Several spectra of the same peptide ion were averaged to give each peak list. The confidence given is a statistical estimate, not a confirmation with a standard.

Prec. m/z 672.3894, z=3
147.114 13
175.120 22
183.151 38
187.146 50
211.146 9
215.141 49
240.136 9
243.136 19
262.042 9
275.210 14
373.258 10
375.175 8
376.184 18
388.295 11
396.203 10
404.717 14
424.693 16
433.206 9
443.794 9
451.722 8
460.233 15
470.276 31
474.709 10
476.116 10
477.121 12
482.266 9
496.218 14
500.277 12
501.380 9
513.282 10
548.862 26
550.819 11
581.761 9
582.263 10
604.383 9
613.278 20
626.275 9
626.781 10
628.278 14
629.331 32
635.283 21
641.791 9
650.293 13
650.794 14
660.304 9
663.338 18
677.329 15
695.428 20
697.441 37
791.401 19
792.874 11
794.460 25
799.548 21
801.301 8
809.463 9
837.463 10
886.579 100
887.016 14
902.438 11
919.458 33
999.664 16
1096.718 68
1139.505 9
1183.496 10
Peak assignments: y1+ 147.114, y2+ 275.210, y3+ 388.295, y4+ 501.380, y7+ 799.548, y8+ 886.579, y8++ 443.794, y9+ 999.664, y10+ 1096.718, y10++ 548.862, y15++ 887.016, b2+ 243.136, b4+ 500.277, b5+ 663.338, b6+ 791.401, b6++ 396.203, b7+ 919.458, b7++ 460.233, y11-NH3++ 604.383, b4-H2O+ 482.266, b7-NH3+ 902.438, b7-NH3++ 451.722, a2+ 215.141, internal PI-CO 183.151, internal PI 211.146
Candidate: LEKEYQQPISGQLLLKK
Confidence: confident, 99%
Chemical formula: C92H155N23O27 | Intensity explained: 49% | Protein: D-serine dehydratase (dsdA, P00926) | Order not fixed by the main ion series: L1-E2, K3-E4, G11-L13

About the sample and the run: Species sampled: Escherichia coli. The method of fragmentation was HCD.